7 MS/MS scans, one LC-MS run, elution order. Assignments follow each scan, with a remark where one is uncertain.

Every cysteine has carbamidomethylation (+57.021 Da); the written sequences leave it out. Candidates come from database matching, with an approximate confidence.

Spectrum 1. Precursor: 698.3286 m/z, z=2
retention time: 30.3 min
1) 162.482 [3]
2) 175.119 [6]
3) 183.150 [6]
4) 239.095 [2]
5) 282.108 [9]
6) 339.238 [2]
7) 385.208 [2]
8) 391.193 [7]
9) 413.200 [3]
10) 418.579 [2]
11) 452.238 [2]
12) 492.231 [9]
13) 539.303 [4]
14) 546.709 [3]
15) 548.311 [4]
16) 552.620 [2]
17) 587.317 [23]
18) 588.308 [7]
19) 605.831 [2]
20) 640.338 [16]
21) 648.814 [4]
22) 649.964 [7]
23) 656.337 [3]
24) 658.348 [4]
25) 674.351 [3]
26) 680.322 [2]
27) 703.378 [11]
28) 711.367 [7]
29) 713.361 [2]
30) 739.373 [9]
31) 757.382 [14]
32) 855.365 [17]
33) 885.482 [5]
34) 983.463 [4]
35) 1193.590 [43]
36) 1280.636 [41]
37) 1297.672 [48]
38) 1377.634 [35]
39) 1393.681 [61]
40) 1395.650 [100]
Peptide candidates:
#1 DSPIKT[+79.9663]SPVSER (confidence 75%)
#2 DSPIKTS[+79.9663]PVSER (confidence 20%)
Measured neutral mass: 1394.643 Da
Identified fragments, taking the likeliest candidate: {"y1": 175.119, "b3-H2O": 282.108, "PIK internal": 339.238, "a4": 385.208, "y3": 391.193, "b4": 413.200, "y8++": 492.231, "y10-H3PO4++": 548.311, "y5": 587.317, "y6-H2O": 656.337, "y6": 674.351, "b7-H3PO4": 711.367, "y7-H3PO4": 757.382, "y7": 855.365, "y8-H3PO4": 885.482, "y8": 983.463, "y10": 1193.590, "y11": 1280.636, "prec": 1395.650}

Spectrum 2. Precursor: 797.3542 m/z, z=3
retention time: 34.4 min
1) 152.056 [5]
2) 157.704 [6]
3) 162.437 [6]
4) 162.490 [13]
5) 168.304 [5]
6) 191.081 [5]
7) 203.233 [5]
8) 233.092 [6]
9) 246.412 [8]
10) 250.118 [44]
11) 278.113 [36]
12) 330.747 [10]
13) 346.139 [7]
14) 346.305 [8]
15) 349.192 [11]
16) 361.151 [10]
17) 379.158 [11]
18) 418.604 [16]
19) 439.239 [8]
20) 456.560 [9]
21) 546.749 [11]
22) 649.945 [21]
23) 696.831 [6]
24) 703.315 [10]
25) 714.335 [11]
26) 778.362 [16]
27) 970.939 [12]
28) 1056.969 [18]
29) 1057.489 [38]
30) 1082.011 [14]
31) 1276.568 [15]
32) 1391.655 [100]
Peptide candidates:
#1 NYTAEQEYPDLSQHNNHMAK (confidence 90%)
Intensity explained: 53%
Source protein: creatine kinase (ckbb, A0A6P6RNX1)
Measured neutral mass: 2389.041 Da
Identified fragments: {"a2": 250.118, "b2": 278.113, "y3": 349.192, "b3-H2O": 361.151, "b3": 379.158, "y6": 714.335, "y16++": 970.939, "y18++": 1056.969, "y11-H2O": 1276.568, "y12": 1391.655}

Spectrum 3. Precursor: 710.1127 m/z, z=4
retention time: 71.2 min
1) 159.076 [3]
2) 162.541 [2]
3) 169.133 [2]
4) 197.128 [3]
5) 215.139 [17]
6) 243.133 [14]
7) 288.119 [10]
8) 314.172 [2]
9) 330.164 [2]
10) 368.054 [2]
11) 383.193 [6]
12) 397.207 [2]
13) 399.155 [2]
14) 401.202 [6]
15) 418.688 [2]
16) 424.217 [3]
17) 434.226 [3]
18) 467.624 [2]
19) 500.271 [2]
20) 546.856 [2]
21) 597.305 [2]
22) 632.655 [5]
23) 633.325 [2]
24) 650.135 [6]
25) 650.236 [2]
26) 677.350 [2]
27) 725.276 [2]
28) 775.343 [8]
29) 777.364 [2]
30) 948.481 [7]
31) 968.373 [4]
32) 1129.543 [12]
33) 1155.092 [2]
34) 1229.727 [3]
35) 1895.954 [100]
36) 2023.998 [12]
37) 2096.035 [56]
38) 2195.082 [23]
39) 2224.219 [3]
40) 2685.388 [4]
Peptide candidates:
#1 LESAEIVAEPVAEKIEPEKPEN[+0.9840]GTEK (confidence 85%)
#2 another sequence or form (confidence 15%)
Intensity explained: 82%
Source protein: Microtubule-associated protein 1B-like isoform X1 (LOC113066880, A0A6P6ME03)
Measured neutral mass: 2836.422 Da
Identified fragments: {"SA internal": 159.076, "PV-CO internal": 169.133, "PV internal": 197.128, "a2": 215.139, "b2": 243.133, "ESA internal": 288.119, "AEI internal": 314.172, "b3": 330.164, "b4-H2O": 383.193, "VAEP internal": 397.207, "b4": 401.202, "y4": 434.226, "EKIE internal": 500.271, "y17+++": 632.655, "y7": 775.343, "y17++": 948.481, "y10": 1129.543, "y17": 1895.954, "y19": 2096.035, "y20": 2195.082}

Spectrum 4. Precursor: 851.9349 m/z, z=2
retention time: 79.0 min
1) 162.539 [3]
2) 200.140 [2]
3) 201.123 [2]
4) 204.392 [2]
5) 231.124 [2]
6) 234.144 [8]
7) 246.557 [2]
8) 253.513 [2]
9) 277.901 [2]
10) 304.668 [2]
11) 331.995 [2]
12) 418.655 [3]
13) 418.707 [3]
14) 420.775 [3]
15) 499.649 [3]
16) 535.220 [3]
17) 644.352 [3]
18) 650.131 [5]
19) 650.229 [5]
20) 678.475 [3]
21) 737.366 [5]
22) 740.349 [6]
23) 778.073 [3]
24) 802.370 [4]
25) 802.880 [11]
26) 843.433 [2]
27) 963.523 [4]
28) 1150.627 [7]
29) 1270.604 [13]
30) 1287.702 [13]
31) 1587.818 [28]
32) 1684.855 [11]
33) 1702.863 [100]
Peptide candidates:
#1 DN[+0.9840]GKHALIIYDDLSK (confidence 80%)
#2 another sequence or form (confidence 20%)
Measured neutral mass: 1701.855 Da
Identified fragments: {"y2": 234.144, "y7-NH3++": 418.707, "b5-H2O": 535.220, "y11++": 644.352, "b7": 737.366, "y6": 740.349, "prec-NH3++": 843.433, "b9": 963.523, "y10": 1150.627, "y11": 1287.702, "y14": 1587.818, "prec": 1702.863}

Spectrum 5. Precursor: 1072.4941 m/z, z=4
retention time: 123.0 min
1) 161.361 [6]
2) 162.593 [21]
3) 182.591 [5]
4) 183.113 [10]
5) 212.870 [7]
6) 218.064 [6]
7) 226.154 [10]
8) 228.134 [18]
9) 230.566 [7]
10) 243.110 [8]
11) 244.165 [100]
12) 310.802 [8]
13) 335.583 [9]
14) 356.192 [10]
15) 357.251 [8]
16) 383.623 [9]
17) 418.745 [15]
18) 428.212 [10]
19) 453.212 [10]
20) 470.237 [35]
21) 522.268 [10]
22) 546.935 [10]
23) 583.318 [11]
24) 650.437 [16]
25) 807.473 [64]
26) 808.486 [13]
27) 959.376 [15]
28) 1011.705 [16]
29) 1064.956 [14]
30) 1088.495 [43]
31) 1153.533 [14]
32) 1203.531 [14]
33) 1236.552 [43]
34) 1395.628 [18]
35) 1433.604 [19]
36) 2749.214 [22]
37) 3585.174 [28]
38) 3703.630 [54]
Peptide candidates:
#1 INQNLNDTLEELENQDMSSDKTQDANHTLS[+79.9663]PGGPAAIPK picked at isotope +1 (confidence 45%)
#2 another sequence or form (confidence 55%)
Measured neutral mass: 4285.947 Da (M+1 peak)
Identified fragments: {"y2-H2O": 226.154, "b2": 228.134, "NQ internal": 243.110, "y2": 244.165, "b3": 356.192, "y3": 357.251, "b4-NH3": 453.212, "b4": 470.237, "b5": 583.318, "y9": 807.473, "y34": 3703.630}

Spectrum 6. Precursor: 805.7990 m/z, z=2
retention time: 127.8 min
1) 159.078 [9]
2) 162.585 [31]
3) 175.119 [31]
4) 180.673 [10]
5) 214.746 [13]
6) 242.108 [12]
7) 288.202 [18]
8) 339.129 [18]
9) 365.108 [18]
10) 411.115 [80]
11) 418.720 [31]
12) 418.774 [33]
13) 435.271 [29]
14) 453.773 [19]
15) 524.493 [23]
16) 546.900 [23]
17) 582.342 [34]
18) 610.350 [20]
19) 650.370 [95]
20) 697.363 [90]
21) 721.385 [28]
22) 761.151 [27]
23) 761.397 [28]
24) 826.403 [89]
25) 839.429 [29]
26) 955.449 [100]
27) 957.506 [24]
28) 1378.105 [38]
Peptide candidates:
#1 EDS[+79.9663]DEEEDFFLR (confidence 99%)
Intensity explained: 39%
Source protein: Vesicle-associated membrane protein 4-like isoform X2 (LOC113121139, A0A6P6RP16)
Measured neutral mass: 1609.583 Da
Identified fragments: {"y1": 175.119, "y2": 288.202, "y3": 435.271, "y4": 582.342, "y5": 697.363, "y6": 826.403, "y7": 955.449}

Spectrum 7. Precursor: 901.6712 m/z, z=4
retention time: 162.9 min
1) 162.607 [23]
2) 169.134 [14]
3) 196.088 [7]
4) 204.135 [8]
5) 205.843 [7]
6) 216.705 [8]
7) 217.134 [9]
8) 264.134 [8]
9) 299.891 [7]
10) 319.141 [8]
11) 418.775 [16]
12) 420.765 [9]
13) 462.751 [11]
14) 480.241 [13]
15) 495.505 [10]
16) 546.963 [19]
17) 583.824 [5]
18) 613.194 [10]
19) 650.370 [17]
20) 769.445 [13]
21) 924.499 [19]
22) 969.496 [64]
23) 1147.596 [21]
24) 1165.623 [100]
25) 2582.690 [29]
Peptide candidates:
#1 KAPFPGPTGAPGS[+79.9663]PGTTQCGPFSCPVFTQLFEGK picked at isotope +1 (confidence 50%)
#2 another sequence or form (confidence 50%)
Measured neutral mass: 3602.656 Da (M+1 peak)
Identified fragments: {"y2": 204.135, "b10++": 462.751, "y4": 480.241, "b10": 924.499, "y8": 969.496, "b13-H3PO4": 1147.596, "y10": 1165.623}

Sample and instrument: Sample from Carassius carassius. Conditions of this sample: material: brain; extract: phosphopeptides (TiO2 enrichment). Proteins were cut into peptides with trypsin. MS used: Q Exactive.